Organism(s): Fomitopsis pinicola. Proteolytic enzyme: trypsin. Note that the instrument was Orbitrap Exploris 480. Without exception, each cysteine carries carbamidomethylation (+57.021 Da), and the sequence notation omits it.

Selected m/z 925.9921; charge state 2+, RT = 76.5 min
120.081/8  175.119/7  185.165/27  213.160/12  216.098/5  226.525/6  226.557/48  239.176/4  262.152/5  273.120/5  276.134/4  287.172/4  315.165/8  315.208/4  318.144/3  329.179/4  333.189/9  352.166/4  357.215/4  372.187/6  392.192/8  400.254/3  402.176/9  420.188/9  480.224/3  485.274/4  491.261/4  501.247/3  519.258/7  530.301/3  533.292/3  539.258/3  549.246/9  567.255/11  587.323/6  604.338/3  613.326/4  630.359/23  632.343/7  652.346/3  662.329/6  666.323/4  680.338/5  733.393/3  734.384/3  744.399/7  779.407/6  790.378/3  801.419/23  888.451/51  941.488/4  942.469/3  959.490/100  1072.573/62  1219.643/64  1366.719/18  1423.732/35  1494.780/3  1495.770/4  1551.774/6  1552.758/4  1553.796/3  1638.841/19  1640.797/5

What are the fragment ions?
175.119: y1 +R, 262.152: y2 +S, 333.189: y3 +A, 630.359: y6 +PSL, 744.399: y7 +N, 801.419: y8 +G, 888.451: y9 +S, 959.490: y10 +A, 1072.573: y11 +I, 1219.643: y12 +F, 1366.719: y13 +F, 1423.732: y14 +G, 1494.780: y15 +A, 1551.774: y16 +G, 1638.841: y17 +S, 213.160: b2 +VI, 357.215: b4 +SG, 485.274: b6 +AG, 632.343: b7 +F, 779.407: b8 +F, 613.326: y6-17, 941.488: y10-18, 942.469: y10-17, 185.165: a2, 216.098: internal SGA, 273.120: internal SGAG, 276.134: internal AGF, 352.166: internal GFF, 120.081: immonium F, 1495.770: y15 13C

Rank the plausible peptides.
VISGAGFFIASGNPSLASR
Assignment confidence: 99%

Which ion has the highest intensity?
Peak at m/z 959.490, assigned y10: the last 10 residues (ASGNPSLASR), charge 1+.

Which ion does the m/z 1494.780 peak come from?
mz=1494.780; ion=y15; description=the last 15 residues (AGFFIASGNPSLASR), charge 1+